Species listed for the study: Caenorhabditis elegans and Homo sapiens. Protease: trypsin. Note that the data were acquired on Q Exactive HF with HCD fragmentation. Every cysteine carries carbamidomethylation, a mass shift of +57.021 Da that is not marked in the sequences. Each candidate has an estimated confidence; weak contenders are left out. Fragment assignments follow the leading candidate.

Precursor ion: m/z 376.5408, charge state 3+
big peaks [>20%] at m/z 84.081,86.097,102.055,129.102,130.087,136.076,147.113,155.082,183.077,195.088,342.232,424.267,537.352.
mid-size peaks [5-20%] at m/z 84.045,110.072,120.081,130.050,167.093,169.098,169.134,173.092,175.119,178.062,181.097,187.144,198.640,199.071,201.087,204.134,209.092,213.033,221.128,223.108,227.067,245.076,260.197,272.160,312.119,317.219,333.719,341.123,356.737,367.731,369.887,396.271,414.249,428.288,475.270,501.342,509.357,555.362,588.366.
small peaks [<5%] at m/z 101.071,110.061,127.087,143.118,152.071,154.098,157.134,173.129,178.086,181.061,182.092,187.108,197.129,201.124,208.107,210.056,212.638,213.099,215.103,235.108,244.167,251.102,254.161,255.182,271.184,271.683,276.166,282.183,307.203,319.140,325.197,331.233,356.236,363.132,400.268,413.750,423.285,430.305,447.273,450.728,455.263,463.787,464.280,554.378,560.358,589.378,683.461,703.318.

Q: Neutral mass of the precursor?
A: By the relation M = (m/z − 1.00728) × 3, M is 1126.601 Da.

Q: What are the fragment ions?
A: 147.113 y1+ +K | 260.197 y2+ +L | 430.305 y4+ +AV | 683.461 y6+ +PR | 342.232 y6++ | 201.087 b2+ +EA | 129.102 y1-H2O+ | 130.087 y1-NH3+ | 333.719 y6-NH3++ | 455.263 y8-H2O++ | 183.077 b2-H2O+ | 312.119 b3-H2O+ | 102.055 a1+ | 173.092 a2+ | 325.197 int. PRA | 424.267 int. PRAV | 537.352 int. PRAVL | 84.045 E-H2O immonium | 84.081 K-NH3 immonium | 86.097 L/I immonium

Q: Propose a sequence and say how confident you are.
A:
1) EAEDPRAVLK: 95%

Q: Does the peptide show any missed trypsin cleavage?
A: Missed sites: 1, after R6.

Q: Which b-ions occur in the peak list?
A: b2.

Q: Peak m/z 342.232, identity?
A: The peak at m/z 342.232 is the ion y6++, which here means the last 6 residues (PRAVLK), charge 2+.